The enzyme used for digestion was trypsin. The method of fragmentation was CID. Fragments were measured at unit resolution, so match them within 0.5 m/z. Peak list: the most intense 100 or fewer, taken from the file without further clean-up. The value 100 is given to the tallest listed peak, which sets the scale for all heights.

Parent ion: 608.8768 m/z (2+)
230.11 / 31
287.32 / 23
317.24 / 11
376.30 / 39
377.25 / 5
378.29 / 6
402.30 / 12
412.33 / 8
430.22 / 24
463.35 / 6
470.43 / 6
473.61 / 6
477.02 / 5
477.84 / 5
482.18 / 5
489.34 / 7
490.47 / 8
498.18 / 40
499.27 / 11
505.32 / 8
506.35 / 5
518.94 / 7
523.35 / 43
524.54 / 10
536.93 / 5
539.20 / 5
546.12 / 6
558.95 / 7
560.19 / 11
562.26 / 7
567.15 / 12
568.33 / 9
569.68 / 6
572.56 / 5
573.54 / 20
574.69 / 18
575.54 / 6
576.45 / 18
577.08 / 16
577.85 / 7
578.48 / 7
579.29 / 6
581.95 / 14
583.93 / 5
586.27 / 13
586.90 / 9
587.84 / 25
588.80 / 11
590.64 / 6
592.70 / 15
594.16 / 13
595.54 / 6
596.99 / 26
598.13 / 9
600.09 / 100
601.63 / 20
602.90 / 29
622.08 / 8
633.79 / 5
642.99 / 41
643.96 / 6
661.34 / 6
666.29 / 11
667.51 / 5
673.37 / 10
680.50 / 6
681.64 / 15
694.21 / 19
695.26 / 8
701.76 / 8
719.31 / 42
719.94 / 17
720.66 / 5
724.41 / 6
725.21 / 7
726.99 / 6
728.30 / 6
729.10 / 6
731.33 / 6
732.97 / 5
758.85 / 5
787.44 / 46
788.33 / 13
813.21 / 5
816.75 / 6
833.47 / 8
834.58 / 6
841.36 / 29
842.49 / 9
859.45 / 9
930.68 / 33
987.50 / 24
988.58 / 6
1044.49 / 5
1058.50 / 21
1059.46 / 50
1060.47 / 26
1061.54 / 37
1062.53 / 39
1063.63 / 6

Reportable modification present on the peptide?
Yes, specifically a TMT 6/10/11-plex tag on the N-terminus and a TMT 6/10/11-plex tag on K7.

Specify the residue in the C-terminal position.
Lysine (K)

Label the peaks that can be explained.
b(1) 287.32 | y(1) 376.30 | y(1) isotope 377.25 | b(3) 498.18 | b(3) isotope 499.27 | y(2)-H2O 505.32 | y(2) 523.35 | y(2) isotope 524.54 | parent-H2O^2+ 600.09 | b(5) 694.21 | b(5) isotope 695.26 | y(4) 719.31 | y(5) 833.47 | b(6) 841.36 | b(6) isotope 842.49 | y(6) 930.68

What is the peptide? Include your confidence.
(tmt)-GPNPVFK(tmt) (99%)

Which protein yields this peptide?
Synaptotagmin-16 (Syt16, Q7TN83, Mus musculus), residues 403 to 409.

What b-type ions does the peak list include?
b1, b3, b5 and b6.

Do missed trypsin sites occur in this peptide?
None.